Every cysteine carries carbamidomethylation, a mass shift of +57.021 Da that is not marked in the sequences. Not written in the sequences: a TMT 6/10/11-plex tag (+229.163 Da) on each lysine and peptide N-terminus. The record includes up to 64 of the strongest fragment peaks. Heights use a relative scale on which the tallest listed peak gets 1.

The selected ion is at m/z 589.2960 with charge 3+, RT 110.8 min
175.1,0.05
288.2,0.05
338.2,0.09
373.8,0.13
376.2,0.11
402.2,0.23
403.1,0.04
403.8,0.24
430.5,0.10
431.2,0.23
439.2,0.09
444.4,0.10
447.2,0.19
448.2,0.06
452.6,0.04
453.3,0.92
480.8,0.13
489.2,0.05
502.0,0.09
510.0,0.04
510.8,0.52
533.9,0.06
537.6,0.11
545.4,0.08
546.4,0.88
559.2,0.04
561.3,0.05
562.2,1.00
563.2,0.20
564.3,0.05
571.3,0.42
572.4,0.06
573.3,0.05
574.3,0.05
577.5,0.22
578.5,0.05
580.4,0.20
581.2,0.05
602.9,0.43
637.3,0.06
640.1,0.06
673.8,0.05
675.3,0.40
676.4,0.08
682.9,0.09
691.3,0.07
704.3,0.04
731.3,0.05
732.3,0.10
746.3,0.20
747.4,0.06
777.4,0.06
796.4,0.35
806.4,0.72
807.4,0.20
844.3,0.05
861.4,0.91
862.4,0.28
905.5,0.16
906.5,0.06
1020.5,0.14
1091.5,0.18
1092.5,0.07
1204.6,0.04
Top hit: AFENDVDALCNLR - near certain
PTMs: only the fixed ones
Chemical formula: C72[13C]4H121N20[15N]O25S
Theoretical neutral mass: 1764.8668 Da
Precursor error: -0.3 ppm
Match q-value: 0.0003
Peak labels: {"y4+": 562.2, "b6++": 453.3, "y7+": 861.4, "b8++": 546.4, "b5+": 806.4, "b7++": 510.8, "b9++": 602.9, "y5+": 675.3, "b12++": 796.4, "y7+ M+1": 862.4, "b5++": 403.8, "y3+": 402.2, "y7++": 431.2, "y4+ M+1": 563.2, "b5+ M+1": 807.4, "y6+": 746.3, "b8+": 1091.5, "b6+": 905.5, "b7+": 1020.5, "y6++": 373.8, "y8++": 480.8, "b6-H2O++": 444.4, "b10++": 682.9, "y5++": 338.2, "b7-H2O++": 502.0, "y5+ M+1": 676.4, "b4+": 691.3, "b8+ M+1": 1092.5, "b6+ M+1": 906.5, "y6+ M+1": 747.4, "y7-NH3+": 844.3, "y1+": 175.1, "b10-H2O++": 673.8, "y2+": 288.2, "b3-H2O+": 559.2, "b9+": 1204.6, "y3+ M+1": 403.1}

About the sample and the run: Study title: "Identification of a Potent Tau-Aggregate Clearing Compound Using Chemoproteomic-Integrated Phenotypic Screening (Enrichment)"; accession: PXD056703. This one is from Homo sapiens. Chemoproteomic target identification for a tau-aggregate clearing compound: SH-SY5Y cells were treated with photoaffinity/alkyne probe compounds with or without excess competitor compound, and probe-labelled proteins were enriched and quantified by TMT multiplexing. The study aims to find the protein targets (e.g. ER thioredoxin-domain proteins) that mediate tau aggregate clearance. Recorded for this sample: strain: SH-SY5Y; material: cell lysate; extract: streptavidin enrichment of probe-labelled proteins. Digestion of the proteins employed trypsin. Precursors were fragmented using CID; instrument: Orbitrap Fusion Lumos. The fragment scans are low resolution (about ±0.5 m/z).